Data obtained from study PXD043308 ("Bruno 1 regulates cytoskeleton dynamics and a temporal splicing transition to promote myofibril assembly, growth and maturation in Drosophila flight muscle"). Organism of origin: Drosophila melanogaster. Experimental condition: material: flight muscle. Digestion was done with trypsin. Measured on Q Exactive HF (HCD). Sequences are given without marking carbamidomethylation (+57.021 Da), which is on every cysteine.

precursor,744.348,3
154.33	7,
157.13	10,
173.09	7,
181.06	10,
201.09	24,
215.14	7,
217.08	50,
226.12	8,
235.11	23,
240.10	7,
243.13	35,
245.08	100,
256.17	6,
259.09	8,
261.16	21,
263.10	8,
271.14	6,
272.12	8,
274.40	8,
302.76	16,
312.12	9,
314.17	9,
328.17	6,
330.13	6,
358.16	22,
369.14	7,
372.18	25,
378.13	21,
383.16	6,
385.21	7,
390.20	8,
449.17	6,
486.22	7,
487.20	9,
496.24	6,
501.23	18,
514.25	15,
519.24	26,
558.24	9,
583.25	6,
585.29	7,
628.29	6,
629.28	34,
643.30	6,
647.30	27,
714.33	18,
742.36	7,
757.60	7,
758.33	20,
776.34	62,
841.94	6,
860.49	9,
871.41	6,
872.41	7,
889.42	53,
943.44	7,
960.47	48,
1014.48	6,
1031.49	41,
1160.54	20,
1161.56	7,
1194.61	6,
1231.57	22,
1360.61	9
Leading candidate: DELQ(+0.98)AALEEAEAALEQEENK (prob. 95%)
PTMs: deamidation on Q4; Calculated mass: 2230.0125 Da; Share of listed intensity explained: 75%; Cleavages seen: 17 of 19
Marked peaks:
* 173.09 = int Q(+0.98)A-CO
* 201.09 = int Q(+0.98)A
* 215.14 = int EL-CO
* 217.08 = a(2)
* 243.13 = int EL
* 245.08 = b(2)
* 256.17 = int AAL
* 259.09 = int EE
* 261.16 = y(2)
* 272.12 = int Q(+0.98)AA
* 312.12 = int EEA-H2O
* 314.17 = int LQ(+0.98)A
* 330.13 = int EEA
* 358.16 = b(3)
* 372.18 = y(3)-H2O
* 385.21 = int LQ(+0.98)AA
* 390.20 = y(3)
* 487.20 = b(4)
* 501.23 = y(4)-H2O
* 519.24 = y(4)
* 558.24 = b(5)
* 629.28 = b(6)
* 647.30 = y(5)
* 742.36 = b(7)
* 758.33 = y(6)-H2O
* 776.34 = y(6)
* 871.41 = b(8)
* 872.41 = y(7)-NH3
* 889.42 = y(7)
* 943.44 = y(8)-NH3
* 960.47 = y(8)
* 1014.48 = y(9)-NH3
* 1031.49 = y(9)
* 1160.54 = y(10)
* 1231.57 = y(11)
* 1360.61 = y(12)